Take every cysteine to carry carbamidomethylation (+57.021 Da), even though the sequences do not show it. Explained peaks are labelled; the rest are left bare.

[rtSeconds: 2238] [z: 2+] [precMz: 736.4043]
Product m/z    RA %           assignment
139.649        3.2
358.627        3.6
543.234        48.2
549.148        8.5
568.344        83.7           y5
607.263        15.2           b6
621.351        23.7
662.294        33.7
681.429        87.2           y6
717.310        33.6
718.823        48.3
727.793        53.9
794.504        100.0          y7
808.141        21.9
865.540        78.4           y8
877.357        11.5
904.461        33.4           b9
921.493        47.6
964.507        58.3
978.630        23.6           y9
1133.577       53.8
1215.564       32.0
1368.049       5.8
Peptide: SAGDYLAILPINPK (good)
Elemental formula: C68H110N16O20; Mass error: -9.6 ppm; Matched intensity: 46%; Bonds covered: 5 of 13; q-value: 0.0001; Order taken from the database: S1-Y5, P10-K14

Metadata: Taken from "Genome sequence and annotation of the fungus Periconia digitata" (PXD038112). Organism(s): Periconia digitata. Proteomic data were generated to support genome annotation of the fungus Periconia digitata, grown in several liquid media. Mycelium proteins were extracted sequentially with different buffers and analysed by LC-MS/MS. Sample details: strain: Y3 (CNCM I-4278); material: mycelium. Enzymatic digestion was performed using trypsin. The mass spectrometer used for acquisition was timsTOF Pro.